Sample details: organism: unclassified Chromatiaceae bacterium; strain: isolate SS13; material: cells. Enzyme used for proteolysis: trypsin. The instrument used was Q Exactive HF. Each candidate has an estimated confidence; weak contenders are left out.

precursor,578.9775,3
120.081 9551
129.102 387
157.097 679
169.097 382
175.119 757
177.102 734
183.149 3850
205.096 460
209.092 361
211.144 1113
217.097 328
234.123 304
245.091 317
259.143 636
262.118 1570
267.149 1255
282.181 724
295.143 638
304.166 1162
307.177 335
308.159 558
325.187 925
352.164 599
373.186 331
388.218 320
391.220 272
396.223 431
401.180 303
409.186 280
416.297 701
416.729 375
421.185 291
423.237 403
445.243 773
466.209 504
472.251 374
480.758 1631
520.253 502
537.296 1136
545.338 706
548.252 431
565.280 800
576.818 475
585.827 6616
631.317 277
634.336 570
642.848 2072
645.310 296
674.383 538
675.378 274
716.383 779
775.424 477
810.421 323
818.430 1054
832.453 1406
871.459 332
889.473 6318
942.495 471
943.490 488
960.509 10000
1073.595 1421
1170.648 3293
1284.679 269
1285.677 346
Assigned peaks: {"175.12": "y1", "416.30": "y3", "545.34": "y4", "674.38": "y5", "388.22": "y6++", "832.45": "y7", "416.73": "y7++", "889.47": "y8", "445.24": "y8++", "480.76": "y9++", "1073.60": "y10", "537.30": "y10++", "1170.65": "y11", "585.83": "y11++", "1284.68": "y12", "642.85": "y12++", "716.38": "y13++", "818.43": "y15++", "157.10": "b2", "304.17": "b3", "565.28": "b5", "871.46": "y8-H2O", "943.49": "y9-NH3", "472.25": "y9-NH3++", "576.82": "y11-H2O++", "634.34": "y12-NH3++", "548.25": "b5-NH3", "645.31": "b6-NH3", "129.10": "a2", "177.10": "internal GF-CO", "183.15": "internal PI-CO", "205.10": "internal GF", "211.14": "internal PI", "234.12": "internal FN-CO", "262.12": "internal FN", "267.15": "internal FF-CO", "282.18": "internal PIA", "295.14": "internal FF", "325.19": "internal NPI", "352.16": "internal GFF", "396.22": "internal NPIA", "409.19": "internal FFN", "466.21": "internal GFFN", "120.08": "F immonium", "1285.68": "y12 isotope"}
Best candidate: VGFFNPIAGGTEEKLR - 99%
Modifications: none
Calculated mass: 1733.9101 Da
Backbone bonds with an ion: 14 of 15
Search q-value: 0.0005
Precursor neutral mass: 1733.911 Da
Order not shown by the fragments: K14-L15